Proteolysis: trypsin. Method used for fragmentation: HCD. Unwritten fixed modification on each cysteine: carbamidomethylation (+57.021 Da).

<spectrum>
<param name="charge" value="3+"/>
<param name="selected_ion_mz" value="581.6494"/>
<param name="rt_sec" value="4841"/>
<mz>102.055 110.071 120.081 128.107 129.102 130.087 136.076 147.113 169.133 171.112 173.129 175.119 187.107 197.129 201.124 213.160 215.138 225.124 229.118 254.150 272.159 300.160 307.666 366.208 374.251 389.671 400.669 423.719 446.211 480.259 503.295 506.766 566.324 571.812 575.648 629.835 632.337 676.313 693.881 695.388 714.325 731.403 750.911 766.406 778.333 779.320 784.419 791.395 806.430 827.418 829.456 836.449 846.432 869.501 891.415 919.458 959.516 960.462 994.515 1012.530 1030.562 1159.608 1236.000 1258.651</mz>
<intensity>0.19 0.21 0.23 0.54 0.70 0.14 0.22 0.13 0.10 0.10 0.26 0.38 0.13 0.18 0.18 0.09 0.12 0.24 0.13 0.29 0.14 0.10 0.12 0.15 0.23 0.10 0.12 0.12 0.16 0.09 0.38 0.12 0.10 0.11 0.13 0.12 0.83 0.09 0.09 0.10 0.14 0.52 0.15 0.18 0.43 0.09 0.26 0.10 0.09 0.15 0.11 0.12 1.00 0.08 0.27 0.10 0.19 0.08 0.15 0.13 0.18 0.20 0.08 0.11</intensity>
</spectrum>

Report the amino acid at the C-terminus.
Arginine, R.

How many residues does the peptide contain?
15 residues.

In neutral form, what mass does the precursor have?
Take the m/z, subtract 1.00728, multiply what remains by 3, and you get 1741.926 Da.

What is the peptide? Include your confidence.
[Acetyl]-LSNKVEAIDVEEAKR, confident, 99%

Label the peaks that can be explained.
846.432 -> y7, 632.337 -> y5, 128.107 -> a1, 731.403 -> y6, 175.119 -> y1, 503.295 -> y4, 784.419 -> b7, 225.124 -> b2-H2O, 374.251 -> y3, 1159.608 -> y10, 959.516 -> y8, 102.055 -> imm(E), 1030.562 -> y9, 201.124 -> int. VE-CO, 766.406 -> b7-H2O, 366.208 -> y6²⁺, 994.515 -> b9-H2O, 750.911 -> y13²⁺, 1012.530 -> b9, 229.118 -> int. VE, 575.648 -> precursor-H2O³⁺, 423.719 -> y7²⁺, 307.666 -> y5-H2O²⁺, 215.138 -> a2, 506.766 -> b9²⁺, 629.835 -> y11²⁺, 1258.651 -> y11, 566.324 -> b5-H2O, 480.259 -> y8²⁺, 693.881 -> y12²⁺

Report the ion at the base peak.
m/z 846.432 = y7; the last 7 residues (DVEEAKR), charge 1+.